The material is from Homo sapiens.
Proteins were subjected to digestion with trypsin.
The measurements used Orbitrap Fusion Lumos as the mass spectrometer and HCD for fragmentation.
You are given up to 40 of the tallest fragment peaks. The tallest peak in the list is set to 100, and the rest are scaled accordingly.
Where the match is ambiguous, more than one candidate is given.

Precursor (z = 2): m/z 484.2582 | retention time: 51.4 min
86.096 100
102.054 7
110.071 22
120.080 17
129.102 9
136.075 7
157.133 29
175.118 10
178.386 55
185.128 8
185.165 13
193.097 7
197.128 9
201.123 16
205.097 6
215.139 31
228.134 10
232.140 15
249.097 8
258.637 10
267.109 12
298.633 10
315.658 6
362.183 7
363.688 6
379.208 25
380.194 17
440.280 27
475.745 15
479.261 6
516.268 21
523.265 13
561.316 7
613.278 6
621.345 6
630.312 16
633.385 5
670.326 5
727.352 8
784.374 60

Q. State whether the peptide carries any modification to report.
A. Yes, it has cyclisation to pyroglutamate on the N-terminus.

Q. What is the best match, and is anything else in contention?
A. [-17.0265]-QLLNHFGR [high, 99%]

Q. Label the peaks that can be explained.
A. 86.10 (Imm-L/I); 110.07 (Imm-H); 120.08 (Imm-F); 175.12 (y1+); 197.13 (a2+); 205.10 (internal FG); 228.13 (internal LN); 232.14 (y2+); 258.64 (y4++); 315.66 (y5++); 362.18 (y3-NH3+); 363.69 (y6-NH3++); 379.21 (y3+); 475.75 (precursor-NH3++); 516.27 (y4+); 613.28 (y5-NH3+); 630.31 (y5+)
Further peaks fit a co-eluting peptide: ALGGFGFGSR (2+), giving 185.13 (b2+); 523.27 (y5+); 670.33 (y6+); 727.35 (y7+); 784.37 (y8+)